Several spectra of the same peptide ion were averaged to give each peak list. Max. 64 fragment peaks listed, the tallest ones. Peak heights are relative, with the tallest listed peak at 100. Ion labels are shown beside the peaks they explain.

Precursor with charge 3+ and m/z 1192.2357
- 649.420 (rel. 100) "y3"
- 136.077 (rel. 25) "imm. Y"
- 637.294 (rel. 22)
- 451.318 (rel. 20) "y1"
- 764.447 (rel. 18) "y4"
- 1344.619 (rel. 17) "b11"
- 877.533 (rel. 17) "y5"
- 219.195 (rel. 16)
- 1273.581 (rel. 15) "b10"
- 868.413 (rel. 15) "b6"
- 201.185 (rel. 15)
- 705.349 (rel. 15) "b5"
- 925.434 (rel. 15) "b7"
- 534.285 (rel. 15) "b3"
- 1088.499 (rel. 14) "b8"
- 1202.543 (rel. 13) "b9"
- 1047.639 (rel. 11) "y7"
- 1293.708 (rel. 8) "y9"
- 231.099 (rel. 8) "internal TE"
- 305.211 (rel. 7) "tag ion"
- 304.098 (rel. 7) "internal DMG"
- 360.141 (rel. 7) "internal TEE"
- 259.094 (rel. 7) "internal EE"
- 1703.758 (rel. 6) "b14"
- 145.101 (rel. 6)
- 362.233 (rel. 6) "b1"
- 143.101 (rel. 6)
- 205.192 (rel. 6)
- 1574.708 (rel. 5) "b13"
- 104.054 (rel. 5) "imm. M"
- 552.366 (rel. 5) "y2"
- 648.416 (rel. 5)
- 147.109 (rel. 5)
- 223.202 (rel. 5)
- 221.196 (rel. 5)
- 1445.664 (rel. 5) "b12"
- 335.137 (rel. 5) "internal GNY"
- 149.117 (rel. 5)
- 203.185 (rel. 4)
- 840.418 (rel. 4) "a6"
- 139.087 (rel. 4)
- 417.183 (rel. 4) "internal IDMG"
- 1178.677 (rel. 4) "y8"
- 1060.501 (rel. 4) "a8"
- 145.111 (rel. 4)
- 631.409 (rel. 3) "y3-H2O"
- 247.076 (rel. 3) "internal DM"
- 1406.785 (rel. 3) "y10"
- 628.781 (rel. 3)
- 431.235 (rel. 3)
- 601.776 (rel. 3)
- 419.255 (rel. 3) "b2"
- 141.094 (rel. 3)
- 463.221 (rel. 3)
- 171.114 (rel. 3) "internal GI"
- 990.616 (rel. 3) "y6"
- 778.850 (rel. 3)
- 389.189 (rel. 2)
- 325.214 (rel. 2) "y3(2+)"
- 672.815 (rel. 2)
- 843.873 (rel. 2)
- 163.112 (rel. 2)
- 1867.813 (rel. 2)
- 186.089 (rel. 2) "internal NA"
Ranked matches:
* [iTRAQ8plex]-GGDGNYGYNAATEEYGNMIDMGILDPTK[iTRAQ8plex]: 0.99
Mods: an iTRAQ 8-plex tag on the N-terminus and an iTRAQ 8-plex tag on K28 | Theoretical neutral mass: 3573.6853 Da | Intensity explained: 76% | Protein match: Chaperonin GroEL (groEL, P0A6F5) | Position in protein: 471-498 | Species: Escherichia coli

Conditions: Derived from Escherichia coli. Fragmentation: HCD.